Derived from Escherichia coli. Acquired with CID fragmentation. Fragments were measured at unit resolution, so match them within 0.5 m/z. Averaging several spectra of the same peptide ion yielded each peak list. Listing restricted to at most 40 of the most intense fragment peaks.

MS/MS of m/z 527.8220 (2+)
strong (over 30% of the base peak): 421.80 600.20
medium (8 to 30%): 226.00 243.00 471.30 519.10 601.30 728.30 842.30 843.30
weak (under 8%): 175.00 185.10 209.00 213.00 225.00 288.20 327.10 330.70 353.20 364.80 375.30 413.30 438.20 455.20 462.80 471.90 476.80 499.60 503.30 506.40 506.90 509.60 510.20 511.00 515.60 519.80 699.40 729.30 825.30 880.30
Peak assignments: 175.00 (y1+), 185.10 (a2+), 213.00 (b2+), 243.00 (y4-H2O++), 327.10 (b3+), 364.80 (y6++), 421.80 (y7++), 455.20 (b4+), 471.30 (y8++), 600.20 (y5+), 601.30 (y5+ 13C), 728.30 (y6+), 729.30 (y6+ 13C), 825.30 (y7-NH3+), 842.30 (y7+), 843.30 (y7+ 13C), 880.30 (b8+)
Proposed peptide: IVNKPQSLR (0.99)
Calculated monoisotopic mass: 1053.6295 Da
Intensity explained: 75%
Bond coverage: 5 of 8
Taxon: Escherichia coli